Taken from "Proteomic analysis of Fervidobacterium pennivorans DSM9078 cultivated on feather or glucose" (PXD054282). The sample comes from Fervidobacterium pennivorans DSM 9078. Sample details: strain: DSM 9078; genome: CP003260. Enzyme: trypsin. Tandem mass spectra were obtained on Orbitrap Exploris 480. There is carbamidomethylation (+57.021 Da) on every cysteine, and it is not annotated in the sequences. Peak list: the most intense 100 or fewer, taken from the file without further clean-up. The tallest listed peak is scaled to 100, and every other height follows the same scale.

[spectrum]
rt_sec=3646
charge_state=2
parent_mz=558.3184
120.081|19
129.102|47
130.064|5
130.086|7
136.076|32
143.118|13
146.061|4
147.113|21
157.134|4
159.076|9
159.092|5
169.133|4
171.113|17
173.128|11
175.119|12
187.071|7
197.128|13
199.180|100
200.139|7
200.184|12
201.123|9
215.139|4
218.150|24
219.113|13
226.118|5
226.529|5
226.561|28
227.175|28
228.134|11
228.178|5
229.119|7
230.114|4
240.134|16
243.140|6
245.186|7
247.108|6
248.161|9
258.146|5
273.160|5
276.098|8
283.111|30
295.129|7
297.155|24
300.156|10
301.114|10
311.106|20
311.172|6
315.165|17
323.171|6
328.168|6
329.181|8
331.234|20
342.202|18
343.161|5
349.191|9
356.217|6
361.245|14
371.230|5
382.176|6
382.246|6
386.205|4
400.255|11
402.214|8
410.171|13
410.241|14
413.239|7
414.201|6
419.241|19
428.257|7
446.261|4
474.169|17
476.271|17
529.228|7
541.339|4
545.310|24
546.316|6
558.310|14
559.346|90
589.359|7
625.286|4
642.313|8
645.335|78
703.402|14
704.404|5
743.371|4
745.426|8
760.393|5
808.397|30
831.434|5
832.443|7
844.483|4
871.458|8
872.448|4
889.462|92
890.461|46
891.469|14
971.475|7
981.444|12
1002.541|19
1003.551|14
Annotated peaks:
y1	147.113
y2	248.161
y3	361.245
y4	476.271
y5	589.359
y6	703.402
y7	832.443
y8	889.462
y9	1002.541
b2	227.175
b4	413.239
y1-H2O	129.102
y1-NH3	130.086
y8-H2O	871.458
y8-NH3	872.448
a2	199.180
int LGE	300.156
int GEN	301.114
int IDL	342.202
int NID	343.161
int LGEN	414.201
a2 isotope	200.184
b2 isotope	228.178
y6 isotope	704.404
y8 isotope	890.461
y8 2nd isotope	891.469
y9 isotope	1003.551
Peptide call: LLGENIDLTK (firm, 99%)
Molecular formula: C49H86N12O17 | Monoisotopic mass: 1114.6234 Da | Precursor error: -1.0 ppm | Share of listed intensity explained: 37% | From protein: Diguanylate cyclase (GGDEF) domain-containing protein (Ferpe_0784, H9UBK8) | Location: 482-491 | Observed mass: 1114.622 Da | Order not shown by the fragments: none
Looks chimeric with: IKEIM[Oxidation]EAVSIPVMAK/3 at m/z 558.98, with y2 218.150, y3 349.191, b3 371.230, y5 545.310, y7 745.426, b6 760.393, b7 831.434